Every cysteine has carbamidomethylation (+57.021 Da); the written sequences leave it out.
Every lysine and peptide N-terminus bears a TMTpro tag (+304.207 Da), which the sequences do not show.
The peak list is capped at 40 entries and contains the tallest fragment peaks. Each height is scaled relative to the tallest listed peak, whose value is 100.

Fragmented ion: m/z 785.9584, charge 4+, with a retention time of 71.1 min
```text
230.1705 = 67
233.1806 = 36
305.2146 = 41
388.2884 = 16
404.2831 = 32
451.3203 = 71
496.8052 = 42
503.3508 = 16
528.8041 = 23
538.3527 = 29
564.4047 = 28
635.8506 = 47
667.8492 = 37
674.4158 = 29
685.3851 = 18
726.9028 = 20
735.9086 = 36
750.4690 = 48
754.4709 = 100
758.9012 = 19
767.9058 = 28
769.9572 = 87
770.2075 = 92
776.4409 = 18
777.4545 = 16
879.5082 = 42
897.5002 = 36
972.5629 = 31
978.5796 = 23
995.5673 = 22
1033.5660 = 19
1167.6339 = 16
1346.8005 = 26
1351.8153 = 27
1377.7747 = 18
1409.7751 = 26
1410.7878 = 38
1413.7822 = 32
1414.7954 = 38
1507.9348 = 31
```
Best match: M[+15.9949]KGDYDVTVPKVEGEIK
Confidence in the match: firm
PTMs: oxidation on M1; Elemental formula: C116[13C]28H238N24[15N]8O41S; Calculated mass: 3139.7945 Da; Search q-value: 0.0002; Protein: Neuroblast differentiation-associated protein AHNAK (AHNAK, Q09666); Location: 1465-1481; Organism: Homo sapiens; Stretches of unproven order: M1-D4, Y5-D6, V7-T8, P10-K11, G14-E15
Interpreted peaks:
m/z 451.3203: y1
m/z 564.4047: y2
m/z 750.4690: y4
m/z 879.5082: y5
m/z 978.5796: y6
m/z 1507.9348: y8
m/z 754.4709: y8(2+)
m/z 528.8041: b4(2+)
m/z 667.8492: b6(2+)
m/z 767.9058: b8(2+)
m/z 897.5002: b16(3+)
m/z 758.9012: b8-H2O(2+)
m/z 769.9572: parent-CH4SO(4+)
m/z 305.2146: cleaved tag
m/z 770.2075: parent-CH4SO(4+) iso1

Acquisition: The sample: organism: Homo sapiens; influenza A virus; strain: A549; material: cells; fraction: F14. Digestion enzyme: trypsin. How were the ions fragmented? By HCD.